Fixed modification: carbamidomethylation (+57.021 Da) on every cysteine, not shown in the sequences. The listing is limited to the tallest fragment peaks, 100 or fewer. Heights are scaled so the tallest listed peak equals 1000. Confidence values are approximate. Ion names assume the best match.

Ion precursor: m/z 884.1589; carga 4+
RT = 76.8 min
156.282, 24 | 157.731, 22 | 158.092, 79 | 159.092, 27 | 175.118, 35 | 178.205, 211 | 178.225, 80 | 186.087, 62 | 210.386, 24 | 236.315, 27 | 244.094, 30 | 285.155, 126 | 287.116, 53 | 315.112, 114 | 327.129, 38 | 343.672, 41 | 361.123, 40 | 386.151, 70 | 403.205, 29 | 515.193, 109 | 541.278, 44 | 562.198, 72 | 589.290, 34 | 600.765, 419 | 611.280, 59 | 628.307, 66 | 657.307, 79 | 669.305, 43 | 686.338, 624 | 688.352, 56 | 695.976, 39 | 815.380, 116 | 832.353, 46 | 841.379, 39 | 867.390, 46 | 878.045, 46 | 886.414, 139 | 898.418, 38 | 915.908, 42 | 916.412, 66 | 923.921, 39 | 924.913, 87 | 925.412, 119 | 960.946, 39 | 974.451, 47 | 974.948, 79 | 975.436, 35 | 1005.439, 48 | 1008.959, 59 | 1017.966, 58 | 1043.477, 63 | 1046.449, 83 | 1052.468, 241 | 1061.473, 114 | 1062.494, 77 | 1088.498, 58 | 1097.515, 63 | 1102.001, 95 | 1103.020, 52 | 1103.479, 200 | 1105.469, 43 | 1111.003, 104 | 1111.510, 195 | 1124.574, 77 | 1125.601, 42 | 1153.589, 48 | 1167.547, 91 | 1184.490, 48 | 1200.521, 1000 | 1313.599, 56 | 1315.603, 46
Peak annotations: 175.118: y1 +R, 403.205: y3 +NN, 589.290: y4 +W, 686.338: y5 +P, 343.672: y5^2+, 815.380: y6 +E, 886.414: y7 +A, 1046.449: y8 +C, 1103.479: y9 +G, 1200.521: y10 +P, 600.765: y10^2+, 1313.599: y11 +L, 657.307: y11^2+, 186.087: b2 +NA, 285.155: b3 +V, 541.278: b5 +QQ, 628.307: b6 +S, 1124.574: b10, 924.913: b16^2+, 974.451: b17^2+ +V, 1017.966: b18^2+ +S, 1061.473: b19^2+ +S, 1111.003: b20^2+ +V, 1167.547: b21^2+ +L, 669.305: y5-NH3, 611.280: b6-NH3, 915.908: b16-H2O^2+, 916.412: b16-NH3^2+, 1008.959: b18-H2O^2+, 1052.468: b19-H2O^2+, 1102.001: b20-H2O^2+, 1315.603: b24-H2O^2+, 158.092: a2, 315.112: internal-PCG, 386.151: internal-PGCA, 515.193: internal-PGCAE, 159.092: imm. W, 925.412: b16^2+ isotope, 974.948: b17^2+ isotope, 1111.510: b20^2+ isotope
Matches:
- NAVQQSPKRDPCGCYSVSSVLPGCAEPWNNR (99%)
PTMs: only the fixed ones
Chemical formula: C147H229N47O49S3
Theoretical neutral mass: 3532.6034 Da
Intensity explained: 77%
Backbone bonds with an ion: 19 of 30
Observed mass: 3532.606 Da
Residues the ladder does not order: N1-A2, P7-D10, P11-S16

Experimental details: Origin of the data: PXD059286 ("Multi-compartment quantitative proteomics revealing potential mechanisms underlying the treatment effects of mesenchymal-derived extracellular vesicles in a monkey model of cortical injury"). The sample was obtained from Macaca mulatta. Experimental condition: material: depleted plasma; health: cortical injury of primary motor cortex; time: 14 days after injury (before second infusion). Digest: trypsin. Instrument and fragmentation method: Orbitrap Fusion Lumos, HCD.